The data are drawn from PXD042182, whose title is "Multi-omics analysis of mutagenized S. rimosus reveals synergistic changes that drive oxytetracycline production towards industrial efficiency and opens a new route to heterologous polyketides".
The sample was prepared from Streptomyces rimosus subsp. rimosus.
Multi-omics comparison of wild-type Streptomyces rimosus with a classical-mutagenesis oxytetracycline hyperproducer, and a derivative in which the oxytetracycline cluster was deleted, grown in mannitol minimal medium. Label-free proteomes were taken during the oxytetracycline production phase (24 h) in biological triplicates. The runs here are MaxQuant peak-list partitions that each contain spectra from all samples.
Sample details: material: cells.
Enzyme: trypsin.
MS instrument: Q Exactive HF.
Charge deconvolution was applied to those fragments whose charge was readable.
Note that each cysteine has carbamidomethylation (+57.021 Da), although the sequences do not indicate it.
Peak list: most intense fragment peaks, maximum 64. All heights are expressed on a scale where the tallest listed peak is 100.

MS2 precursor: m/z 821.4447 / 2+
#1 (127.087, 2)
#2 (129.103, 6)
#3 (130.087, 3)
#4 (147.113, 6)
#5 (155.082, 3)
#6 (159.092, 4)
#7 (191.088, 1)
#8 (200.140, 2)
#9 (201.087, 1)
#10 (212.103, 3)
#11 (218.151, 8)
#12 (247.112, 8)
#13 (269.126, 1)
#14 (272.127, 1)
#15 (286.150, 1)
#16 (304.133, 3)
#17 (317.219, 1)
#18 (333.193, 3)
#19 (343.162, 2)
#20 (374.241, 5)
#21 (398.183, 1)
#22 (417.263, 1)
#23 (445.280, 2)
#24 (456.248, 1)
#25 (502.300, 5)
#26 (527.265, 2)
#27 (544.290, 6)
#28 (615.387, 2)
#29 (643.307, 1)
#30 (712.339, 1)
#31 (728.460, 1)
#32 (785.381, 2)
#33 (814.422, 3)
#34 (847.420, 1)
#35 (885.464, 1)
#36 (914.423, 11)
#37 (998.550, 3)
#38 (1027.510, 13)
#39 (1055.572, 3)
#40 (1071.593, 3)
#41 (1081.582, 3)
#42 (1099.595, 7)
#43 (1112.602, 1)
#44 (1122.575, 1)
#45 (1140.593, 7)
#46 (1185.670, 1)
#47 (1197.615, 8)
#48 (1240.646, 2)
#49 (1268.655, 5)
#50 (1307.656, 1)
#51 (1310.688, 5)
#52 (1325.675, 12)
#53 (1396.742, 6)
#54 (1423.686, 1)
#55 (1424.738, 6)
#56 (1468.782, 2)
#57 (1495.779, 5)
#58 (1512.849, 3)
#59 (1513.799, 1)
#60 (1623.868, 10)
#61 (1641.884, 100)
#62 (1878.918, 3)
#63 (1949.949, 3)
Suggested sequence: ERVEEAAELLGAGVAK (confident, 99%)
Modifications: none
Molecular formula: C70H120N20O25
Calculated monoisotopic mass: 1640.8733 Da
Precursor error: +0.9 ppm
Share of listed intensity explained: 71%
Bond coverage: 12 of 15
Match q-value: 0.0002
Protein match: Thiamine pyrophosphate-containing protein YdaP (ydaP, A0ABY3YWH3)
Location: 224-239
Interpreted peaks:
ion	m/z
precursor	1641.884
b9	1027.510
b13	1325.675
b8	914.423
y2	218.151
b11	1197.615
b10	1140.593
y1	147.113
y1-H2O	129.103
b14	1424.738
a14	1396.742
b15	1495.779
y6	502.300
y4	374.241
b12	1268.655
y1-NH3	130.087
y15	1512.849
y2-H2O	200.140
y7	615.387
b7	785.381
y5	445.280
y13-NH3	1240.646
b5	643.307
EAA internal	272.127
y3	317.219
b2-NH3	269.126
b10-H2O	1122.575
a10	1112.602
b13-H2O	1307.656
b2	286.150